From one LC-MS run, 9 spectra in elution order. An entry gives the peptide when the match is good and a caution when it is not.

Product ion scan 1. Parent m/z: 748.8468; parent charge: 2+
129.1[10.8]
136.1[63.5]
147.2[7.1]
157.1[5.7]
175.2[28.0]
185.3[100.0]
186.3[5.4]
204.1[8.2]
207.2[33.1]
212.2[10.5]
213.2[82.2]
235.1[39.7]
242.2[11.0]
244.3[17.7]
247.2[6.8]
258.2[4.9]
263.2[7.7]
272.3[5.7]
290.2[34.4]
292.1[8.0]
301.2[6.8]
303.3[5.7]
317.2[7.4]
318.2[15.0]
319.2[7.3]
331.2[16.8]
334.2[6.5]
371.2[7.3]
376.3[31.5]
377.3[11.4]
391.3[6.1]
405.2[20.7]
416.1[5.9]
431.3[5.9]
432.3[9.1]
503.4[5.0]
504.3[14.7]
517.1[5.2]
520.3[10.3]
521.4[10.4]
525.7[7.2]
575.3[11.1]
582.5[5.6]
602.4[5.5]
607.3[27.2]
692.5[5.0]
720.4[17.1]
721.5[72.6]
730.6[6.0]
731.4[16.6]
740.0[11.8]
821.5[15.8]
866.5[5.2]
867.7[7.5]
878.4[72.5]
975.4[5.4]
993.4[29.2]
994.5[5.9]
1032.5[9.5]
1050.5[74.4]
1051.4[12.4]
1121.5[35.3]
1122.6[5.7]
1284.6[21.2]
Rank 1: IVYAGN[Deamidated]GTLSDDDR (99%)
Cleavages seen: 13 of 13
Order taken from the database: none
Ions assigned: 136.1 = imm(Y), 157.1 = y1-H2O, 175.2 = y1, 185.3 = a2, 213.2 = b2, 272.3 = y2-H2O, 290.2 = y2, 376.3 = b3, 377.3 = b3 iso1, 405.2 = y3, 504.3 = b5, 520.3 = y4, 525.7 = y10^2, 602.4 = b6-NH3, 607.3 = y5, 692.5 = y13^2, 720.4 = y6, 740.0 = precursor-H2O^2, 821.5 = y7, 878.4 = y8, 975.4 = y9-H2O, 993.4 = y9, 994.5 = y9 iso1, 1032.5 = y10-H2O, 1050.5 = y10, 1051.4 = y10 iso1, 1121.5 = y11, 1122.6 = y11 iso1, 1284.6 = y12

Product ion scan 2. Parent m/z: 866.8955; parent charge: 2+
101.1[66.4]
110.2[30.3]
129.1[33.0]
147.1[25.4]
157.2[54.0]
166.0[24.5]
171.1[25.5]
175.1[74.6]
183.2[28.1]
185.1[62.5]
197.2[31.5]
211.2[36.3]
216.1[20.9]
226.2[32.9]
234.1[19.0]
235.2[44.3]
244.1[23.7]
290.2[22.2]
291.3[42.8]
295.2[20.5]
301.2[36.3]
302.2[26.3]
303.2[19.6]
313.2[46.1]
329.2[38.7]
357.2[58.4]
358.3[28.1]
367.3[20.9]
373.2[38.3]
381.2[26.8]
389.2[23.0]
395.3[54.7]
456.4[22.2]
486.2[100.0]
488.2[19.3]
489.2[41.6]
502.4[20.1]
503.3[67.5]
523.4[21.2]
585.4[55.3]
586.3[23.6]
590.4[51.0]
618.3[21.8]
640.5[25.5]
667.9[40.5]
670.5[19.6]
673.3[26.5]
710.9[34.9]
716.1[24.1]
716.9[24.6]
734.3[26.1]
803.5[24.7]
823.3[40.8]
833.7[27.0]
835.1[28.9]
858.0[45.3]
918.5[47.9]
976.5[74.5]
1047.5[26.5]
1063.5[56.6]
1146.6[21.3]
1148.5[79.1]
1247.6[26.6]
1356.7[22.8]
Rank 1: SPQPLM[Oxidation]SPAW[Dioxidation]SPDGSK (85%)
Cleavages seen: 11 of 15
Order taken from the database: P4-L5, P8-W10, P12-D13
Ions assigned: 129.1 = y1-H2O, 147.1 = y1, 157.2 = a2, 185.1 = b2, 216.1 = y2-H2O, 234.1 = y2, 291.3 = y3, 295.2 = b3-H2O, 313.2 = b3, 389.2 = y4-NH3, 503.3 = y5, 523.4 = b5, 590.4 = y6, 670.5 = b6, 710.9 = y13^2, 823.3 = y15^2, 858.0 = precursor-H2O^2, 976.5 = y9, 1063.5 = y10

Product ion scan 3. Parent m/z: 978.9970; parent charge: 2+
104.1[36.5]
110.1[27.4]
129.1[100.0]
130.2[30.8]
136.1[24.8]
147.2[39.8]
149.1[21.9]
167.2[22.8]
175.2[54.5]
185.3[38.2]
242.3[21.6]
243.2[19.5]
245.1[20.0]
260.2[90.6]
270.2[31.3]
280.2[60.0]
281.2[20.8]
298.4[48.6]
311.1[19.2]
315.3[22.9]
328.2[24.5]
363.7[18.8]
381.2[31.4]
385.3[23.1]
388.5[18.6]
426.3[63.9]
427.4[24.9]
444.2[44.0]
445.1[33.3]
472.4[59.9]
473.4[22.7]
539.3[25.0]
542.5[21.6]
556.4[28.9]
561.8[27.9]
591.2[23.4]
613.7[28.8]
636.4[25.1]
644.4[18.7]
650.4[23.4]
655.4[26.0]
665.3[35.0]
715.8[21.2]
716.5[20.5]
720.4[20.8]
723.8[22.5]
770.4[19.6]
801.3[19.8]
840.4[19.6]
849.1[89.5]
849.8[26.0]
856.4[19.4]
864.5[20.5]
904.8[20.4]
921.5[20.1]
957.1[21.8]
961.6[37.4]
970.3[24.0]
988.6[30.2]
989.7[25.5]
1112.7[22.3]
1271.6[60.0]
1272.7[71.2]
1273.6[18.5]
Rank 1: MQPSIKPADEGSAGDIIAR isolated at M+1 (99%)
Cleavages seen: 7 of 18
Order taken from the database: M1-Q2, P3-S4, I5-K6, P7-D9, E10-A13, G14-D15, I16-A18
Ions assigned: 175.2 = y1, 242.3 = b2-H2O, 260.2 = b2, 426.3 = b4-H2O, 427.4 = b4-H2O iso1, 444.2 = b4, 472.4 = y4, 473.4 = y4 iso1, 539.3 = b5-H2O, 636.4 = y13^2, 644.4 = y6, 849.1 = y17^2, 988.6 = y10, 1271.6 = y13

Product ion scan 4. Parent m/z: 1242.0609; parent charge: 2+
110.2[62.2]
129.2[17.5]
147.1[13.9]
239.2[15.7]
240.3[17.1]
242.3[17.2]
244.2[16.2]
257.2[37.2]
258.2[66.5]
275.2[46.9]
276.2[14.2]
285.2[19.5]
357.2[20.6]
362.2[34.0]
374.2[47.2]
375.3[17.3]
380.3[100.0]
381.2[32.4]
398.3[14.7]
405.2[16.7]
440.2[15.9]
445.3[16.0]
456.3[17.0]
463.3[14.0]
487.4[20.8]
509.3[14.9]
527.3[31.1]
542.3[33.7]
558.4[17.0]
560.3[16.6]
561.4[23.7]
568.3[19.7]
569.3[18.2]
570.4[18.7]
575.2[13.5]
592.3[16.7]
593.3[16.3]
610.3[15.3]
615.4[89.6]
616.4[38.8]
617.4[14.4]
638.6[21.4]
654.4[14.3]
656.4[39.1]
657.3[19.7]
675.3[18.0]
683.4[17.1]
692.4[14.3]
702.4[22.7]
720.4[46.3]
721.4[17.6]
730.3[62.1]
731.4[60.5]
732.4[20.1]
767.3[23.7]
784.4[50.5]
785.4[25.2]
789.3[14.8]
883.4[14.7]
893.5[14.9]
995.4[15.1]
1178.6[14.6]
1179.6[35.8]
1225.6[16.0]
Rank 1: ELHM[Oxidation]EQPGDYC[Carbamidomethyl]ITYN[Deamidated]GALVQK (95%)
Cleavages seen: 12 of 20
Order taken from the database: E1-H3, P7-T13
Ions assigned: 110.2 = imm(H), 129.2 = y1-H2O, 147.1 = y1, 257.2 = y2-H2O, 258.2 = y2-NH3, 275.2 = y2, 357.2 = y3-NH3, 362.2 = b3-H2O, 374.2 = y3, 375.3 = y3 iso1, 380.3 = b3, 381.2 = b3 iso1, 487.4 = y4, 509.3 = b4-H2O, 527.3 = b4, 558.4 = y5, 615.4 = y6, 616.4 = y6 iso1, 656.4 = b5, 657.3 = b5 iso1, 730.3 = y7, 767.3 = b6-NH3, 784.4 = b6, 785.4 = b6 iso1, 893.5 = y8

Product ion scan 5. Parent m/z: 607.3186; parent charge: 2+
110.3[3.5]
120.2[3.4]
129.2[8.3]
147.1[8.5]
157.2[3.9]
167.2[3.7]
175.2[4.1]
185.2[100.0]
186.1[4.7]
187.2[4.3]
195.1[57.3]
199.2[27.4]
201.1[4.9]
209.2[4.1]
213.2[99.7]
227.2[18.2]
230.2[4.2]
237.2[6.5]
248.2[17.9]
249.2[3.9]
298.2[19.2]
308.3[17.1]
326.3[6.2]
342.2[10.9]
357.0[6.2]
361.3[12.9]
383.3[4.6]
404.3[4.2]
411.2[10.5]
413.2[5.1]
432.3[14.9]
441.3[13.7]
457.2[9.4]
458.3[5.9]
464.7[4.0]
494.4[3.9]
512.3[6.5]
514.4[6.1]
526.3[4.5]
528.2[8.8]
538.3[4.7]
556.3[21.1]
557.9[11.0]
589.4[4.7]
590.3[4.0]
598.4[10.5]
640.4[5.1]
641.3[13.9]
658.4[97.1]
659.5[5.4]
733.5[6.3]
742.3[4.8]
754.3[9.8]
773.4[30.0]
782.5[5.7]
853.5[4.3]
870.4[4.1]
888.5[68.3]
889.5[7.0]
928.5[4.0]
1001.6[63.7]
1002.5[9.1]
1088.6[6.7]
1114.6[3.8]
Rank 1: [Delta:H(2)C(2)]-VSLDDPEALTK (85%)
Cleavages seen: 9 of 10
Order taken from the database: P6-E7
Ions assigned: 129.2 = y1-H2O, 147.1 = y1, 185.2 = a2, 195.1 = b2-H2O, 213.2 = b2, 230.2 = y2-H2O, 248.2 = y2, 298.2 = a3, 308.3 = b3-H2O, 326.3 = b3, 361.3 = y3, 413.2 = a4, 432.3 = y4, 441.3 = b4, 538.3 = b5-H2O, 556.3 = b5, 598.4 = precursor-H2O^2, 640.4 = y6-H2O, 641.3 = y6-NH3, 658.4 = y6, 659.5 = y6 iso1, 773.4 = y7, 782.5 = b7, 853.5 = b8, 870.4 = y8-H2O, 888.5 = y8, 889.5 = y8 iso1, 1001.6 = y9, 1002.5 = y9 iso1, 1088.6 = y10

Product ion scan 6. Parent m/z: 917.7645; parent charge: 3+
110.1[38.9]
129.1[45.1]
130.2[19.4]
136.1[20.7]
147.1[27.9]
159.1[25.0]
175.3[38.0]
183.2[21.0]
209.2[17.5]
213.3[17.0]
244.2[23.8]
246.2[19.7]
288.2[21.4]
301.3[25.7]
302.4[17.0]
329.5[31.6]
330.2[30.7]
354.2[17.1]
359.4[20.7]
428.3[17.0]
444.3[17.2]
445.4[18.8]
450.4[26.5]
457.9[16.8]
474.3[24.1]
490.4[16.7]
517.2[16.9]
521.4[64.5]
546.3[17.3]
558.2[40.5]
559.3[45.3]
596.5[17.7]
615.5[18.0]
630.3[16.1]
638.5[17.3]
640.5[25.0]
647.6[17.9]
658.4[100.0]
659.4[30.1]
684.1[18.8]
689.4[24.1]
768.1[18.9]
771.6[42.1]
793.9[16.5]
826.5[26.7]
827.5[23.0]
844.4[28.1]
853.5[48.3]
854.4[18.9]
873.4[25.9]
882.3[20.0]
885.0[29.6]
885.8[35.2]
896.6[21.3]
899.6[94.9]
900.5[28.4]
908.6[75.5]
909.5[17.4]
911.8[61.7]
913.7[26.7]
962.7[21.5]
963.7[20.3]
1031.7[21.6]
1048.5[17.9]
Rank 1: TGSGESGLHVGIYDTNNEFIHASTSR isolated at M+2 (65%); TGSGESGLHVGIYDTNN[Deamidated]EFIHASTSR isolated at M+1 (10%); TGSGESGLHVGIYDTN[Deamidated]NEFIHASTSR isolated at M+1 (5%)
The 1 Da shift has two readings: isotope or deamidation.
Ions assigned (best match): 110.1 = imm(H), 136.1 = imm(Y), 159.1 = b2, 175.3 = y1, 244.2 = y2-H2O, 246.2 = b3, 450.4 = y4, 521.4 = y5, 638.5 = y11^2, 640.5 = y6-H2O, 658.4 = y6, 659.4 = y6 iso1, 689.4 = b8, 771.6 = y7, 826.5 = b9, 962.7 = y17^2

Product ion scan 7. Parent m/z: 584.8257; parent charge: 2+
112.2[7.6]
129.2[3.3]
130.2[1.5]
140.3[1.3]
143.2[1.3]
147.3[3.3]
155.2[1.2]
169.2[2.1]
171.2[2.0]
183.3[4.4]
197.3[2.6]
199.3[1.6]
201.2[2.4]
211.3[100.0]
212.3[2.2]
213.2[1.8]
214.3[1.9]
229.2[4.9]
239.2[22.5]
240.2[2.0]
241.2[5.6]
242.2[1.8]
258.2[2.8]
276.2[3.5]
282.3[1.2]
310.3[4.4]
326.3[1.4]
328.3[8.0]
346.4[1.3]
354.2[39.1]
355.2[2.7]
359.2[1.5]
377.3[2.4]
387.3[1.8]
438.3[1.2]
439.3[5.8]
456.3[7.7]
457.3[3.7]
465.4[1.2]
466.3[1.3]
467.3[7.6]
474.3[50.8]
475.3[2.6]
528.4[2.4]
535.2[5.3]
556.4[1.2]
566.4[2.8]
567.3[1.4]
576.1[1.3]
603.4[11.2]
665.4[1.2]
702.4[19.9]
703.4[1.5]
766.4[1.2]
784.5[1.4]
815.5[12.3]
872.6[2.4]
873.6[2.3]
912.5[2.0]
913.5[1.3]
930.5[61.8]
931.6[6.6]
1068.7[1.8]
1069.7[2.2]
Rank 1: [Delta:H(2)C(2)]-LVDIVEPTEK (80%)
Ions assigned: 112.2 = a1, 129.2 = y1-H2O, 211.3 = a2, 239.2 = b2, 258.2 = y2-H2O, 276.2 = y2, 354.2 = b3, 355.2 = b3 iso1, 377.3 = y3, 439.3 = a4, 456.3 = y4-H2O, 467.3 = b4, 474.3 = y4, 475.3 = y4 iso1, 566.4 = b5, 567.3 = b5 iso1, 603.4 = y5, 702.4 = y6, 703.4 = y6 iso1, 815.5 = y7, 912.5 = y8-H2O, 930.5 = y8, 931.6 = y8 iso1

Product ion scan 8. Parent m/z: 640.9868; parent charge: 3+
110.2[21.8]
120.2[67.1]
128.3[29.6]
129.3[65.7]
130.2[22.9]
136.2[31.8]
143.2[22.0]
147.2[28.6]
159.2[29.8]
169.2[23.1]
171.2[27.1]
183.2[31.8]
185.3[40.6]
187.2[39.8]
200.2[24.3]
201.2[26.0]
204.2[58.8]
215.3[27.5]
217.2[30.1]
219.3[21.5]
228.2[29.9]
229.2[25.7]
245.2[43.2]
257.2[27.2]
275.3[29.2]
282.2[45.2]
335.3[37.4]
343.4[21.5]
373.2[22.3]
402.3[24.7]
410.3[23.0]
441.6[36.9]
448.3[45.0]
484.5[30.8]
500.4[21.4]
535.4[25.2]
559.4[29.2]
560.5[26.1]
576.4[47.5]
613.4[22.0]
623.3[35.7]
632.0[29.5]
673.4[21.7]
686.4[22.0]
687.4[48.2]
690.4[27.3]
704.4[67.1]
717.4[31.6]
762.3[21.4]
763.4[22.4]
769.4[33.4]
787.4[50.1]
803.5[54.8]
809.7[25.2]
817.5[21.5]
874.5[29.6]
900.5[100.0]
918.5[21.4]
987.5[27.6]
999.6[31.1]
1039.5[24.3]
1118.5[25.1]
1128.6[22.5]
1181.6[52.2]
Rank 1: FATQQNLDEAVQQLMGK (99%)
Cleavages seen: 8 of 16
Order taken from the database: F1-A2, T3-N6, L7-D8, A10-V11, Q12-L14
Ions assigned: 120.2 = imm(F), 129.3 = y1-H2O, 147.2 = y1, 201.2 = b2-H2O, 204.2 = y2, 219.3 = b2, 335.3 = y3, 402.3 = y7^2 or b7^2, 448.3 = y4 or b4, 576.4 = y5 or b5, 686.4 = y6-H2O, 687.4 = y6-NH3, 690.4 = b6, 704.4 = y6, 803.5 = y7 or b7, 874.5 = y8, 918.5 = b8, 1118.5 = b10 or y10

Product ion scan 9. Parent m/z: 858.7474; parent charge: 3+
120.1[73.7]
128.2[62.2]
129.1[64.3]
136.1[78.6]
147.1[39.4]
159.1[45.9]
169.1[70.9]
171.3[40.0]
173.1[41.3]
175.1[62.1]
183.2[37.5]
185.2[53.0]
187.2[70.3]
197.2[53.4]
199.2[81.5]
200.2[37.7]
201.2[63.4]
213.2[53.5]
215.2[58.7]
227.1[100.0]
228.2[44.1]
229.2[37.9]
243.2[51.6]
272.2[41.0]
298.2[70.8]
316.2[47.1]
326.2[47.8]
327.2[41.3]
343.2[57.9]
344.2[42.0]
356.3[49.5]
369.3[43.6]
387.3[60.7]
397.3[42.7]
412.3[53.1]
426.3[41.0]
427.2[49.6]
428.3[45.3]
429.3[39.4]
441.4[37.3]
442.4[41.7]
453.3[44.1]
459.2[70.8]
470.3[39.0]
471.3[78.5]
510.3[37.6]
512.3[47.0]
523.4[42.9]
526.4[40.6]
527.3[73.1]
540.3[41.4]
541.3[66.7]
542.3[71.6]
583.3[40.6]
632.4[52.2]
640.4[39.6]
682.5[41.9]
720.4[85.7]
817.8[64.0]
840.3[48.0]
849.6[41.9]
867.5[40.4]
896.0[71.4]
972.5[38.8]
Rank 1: [Acetyl]-LAEDALEGVTGLVEYHDHFNRF (90%)
Cleavages seen: 10 of 21
Order taken from the database: L1-A2, L6-E7, T10-Y15, H16-D17, F19-F22
Ions assigned: 120.1 = imm(F), 128.2 = a1, 136.1 = imm(Y), 199.2 = a2, 227.1 = b2, 356.3 = b3, 471.3 = b4, 542.3 = b5, 583.3 = y4, 720.4 = y5, 817.8 = y13^2, 867.5 = y14^2, 896.0 = y15^2, 972.5 = y7

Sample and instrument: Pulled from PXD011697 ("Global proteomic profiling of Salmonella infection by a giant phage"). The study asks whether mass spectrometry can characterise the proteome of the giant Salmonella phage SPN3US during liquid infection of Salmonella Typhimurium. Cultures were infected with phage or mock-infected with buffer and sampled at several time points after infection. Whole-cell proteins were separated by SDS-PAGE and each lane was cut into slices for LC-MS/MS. enzyme=trypsin. The instrument was Orbitrap Fusion Lumos. Fragment m/z values are accurate only to about 0.5.